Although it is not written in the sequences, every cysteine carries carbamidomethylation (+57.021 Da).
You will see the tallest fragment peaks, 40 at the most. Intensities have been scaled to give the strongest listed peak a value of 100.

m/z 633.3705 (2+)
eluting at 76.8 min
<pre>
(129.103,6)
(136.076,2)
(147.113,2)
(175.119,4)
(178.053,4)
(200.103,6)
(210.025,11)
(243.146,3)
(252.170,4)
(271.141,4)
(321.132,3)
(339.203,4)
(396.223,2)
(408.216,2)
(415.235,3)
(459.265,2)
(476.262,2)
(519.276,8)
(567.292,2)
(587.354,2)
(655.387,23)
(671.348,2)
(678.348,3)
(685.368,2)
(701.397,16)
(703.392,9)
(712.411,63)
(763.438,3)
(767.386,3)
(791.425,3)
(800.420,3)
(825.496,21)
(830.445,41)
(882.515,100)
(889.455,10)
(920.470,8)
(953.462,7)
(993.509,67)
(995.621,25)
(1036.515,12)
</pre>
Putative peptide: AAGALGLGPVAAAAR, probability 99%
Mods: none | Mass error: +1.0 ppm | Intensity explained: 46% | Cleavages seen: 8 of 14 | Protein: AB hydrolase-1 domain-containing protein (CHLRE_16g673553v5, A0A2K3CVL0) | Residues: 170-184 | Order taken from the database: A1-G3, P9-V10
Explained peaks: 175.12 y1, 200.10 b3, 243.15 a4, 271.14 b4, 339.20 internal PVAA, 459.27 y5, 655.39 y7, 712.41 y8, 825.50 y9, 882.52 y10

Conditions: Source organism: Chlamydomonas reinhardtii. Conditions of this sample: material: isolated lipid droplets; treatment: nitrogen starvation; genotype: abhd1-1 knockout. The proteins had been digested by trypsin. The instrument used was Q Exactive HF.